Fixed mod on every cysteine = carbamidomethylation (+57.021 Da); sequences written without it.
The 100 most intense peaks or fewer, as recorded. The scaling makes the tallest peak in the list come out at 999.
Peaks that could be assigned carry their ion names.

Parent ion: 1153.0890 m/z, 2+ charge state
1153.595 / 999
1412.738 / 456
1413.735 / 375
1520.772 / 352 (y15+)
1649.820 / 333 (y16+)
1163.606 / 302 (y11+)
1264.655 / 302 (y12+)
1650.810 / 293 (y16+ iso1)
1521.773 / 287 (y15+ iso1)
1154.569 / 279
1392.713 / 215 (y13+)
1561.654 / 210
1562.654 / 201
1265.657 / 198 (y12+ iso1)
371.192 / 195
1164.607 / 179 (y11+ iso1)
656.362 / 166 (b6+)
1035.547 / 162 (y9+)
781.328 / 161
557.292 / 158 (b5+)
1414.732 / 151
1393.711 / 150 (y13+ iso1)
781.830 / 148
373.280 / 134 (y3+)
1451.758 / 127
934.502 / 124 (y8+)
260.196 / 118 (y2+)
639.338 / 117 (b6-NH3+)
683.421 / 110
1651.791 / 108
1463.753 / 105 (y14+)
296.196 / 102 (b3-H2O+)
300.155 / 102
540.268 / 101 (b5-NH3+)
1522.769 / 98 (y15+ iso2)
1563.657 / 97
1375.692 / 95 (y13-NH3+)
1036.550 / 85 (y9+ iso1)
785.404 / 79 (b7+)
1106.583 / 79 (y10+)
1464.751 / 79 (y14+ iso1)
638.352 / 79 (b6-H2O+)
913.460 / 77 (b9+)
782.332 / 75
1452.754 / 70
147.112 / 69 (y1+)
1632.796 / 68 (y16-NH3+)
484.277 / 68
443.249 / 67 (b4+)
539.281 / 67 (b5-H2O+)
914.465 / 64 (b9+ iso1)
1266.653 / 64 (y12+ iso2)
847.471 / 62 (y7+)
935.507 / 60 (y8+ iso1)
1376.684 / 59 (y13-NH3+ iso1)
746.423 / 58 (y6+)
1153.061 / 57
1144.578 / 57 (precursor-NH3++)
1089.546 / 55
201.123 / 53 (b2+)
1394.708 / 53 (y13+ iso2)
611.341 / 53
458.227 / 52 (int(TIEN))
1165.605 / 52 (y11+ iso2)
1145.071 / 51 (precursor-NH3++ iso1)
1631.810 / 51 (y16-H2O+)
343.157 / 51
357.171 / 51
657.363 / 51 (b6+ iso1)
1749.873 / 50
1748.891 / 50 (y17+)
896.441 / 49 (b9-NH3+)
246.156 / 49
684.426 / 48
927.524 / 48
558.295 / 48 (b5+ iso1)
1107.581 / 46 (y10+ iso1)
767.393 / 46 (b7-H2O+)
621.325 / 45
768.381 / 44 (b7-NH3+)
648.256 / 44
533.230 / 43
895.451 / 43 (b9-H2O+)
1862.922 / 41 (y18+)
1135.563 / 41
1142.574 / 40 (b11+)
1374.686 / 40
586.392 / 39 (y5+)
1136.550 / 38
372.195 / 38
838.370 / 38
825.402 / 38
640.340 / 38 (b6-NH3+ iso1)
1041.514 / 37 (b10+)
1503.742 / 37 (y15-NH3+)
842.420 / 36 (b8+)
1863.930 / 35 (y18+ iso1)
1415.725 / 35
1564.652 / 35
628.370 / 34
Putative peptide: VTIENVEGAQTGATSTCNVILK
P(correct): 99%
Modified residues: only the fixed ones; Formula: C96H165N27O36S; Calculated mass: 2304.1631 Da; Mass error: +0.1 ppm; Backbone bonds with an ion: 18 of 21; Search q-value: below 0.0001; Measured neutral mass: 2304.163 Da; Order not fixed by the main ion series: V1-T2, I3-E4, N18-V19

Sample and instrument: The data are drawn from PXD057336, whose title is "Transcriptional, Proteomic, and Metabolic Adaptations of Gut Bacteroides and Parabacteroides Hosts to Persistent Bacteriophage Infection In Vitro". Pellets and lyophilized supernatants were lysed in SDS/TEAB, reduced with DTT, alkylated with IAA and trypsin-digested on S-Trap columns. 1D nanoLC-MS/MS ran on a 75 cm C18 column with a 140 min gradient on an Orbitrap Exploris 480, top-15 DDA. Proteolytic enzyme: trypsin. The fragmentation method was HCD, and the measurements were made on Orbitrap Exploris 480.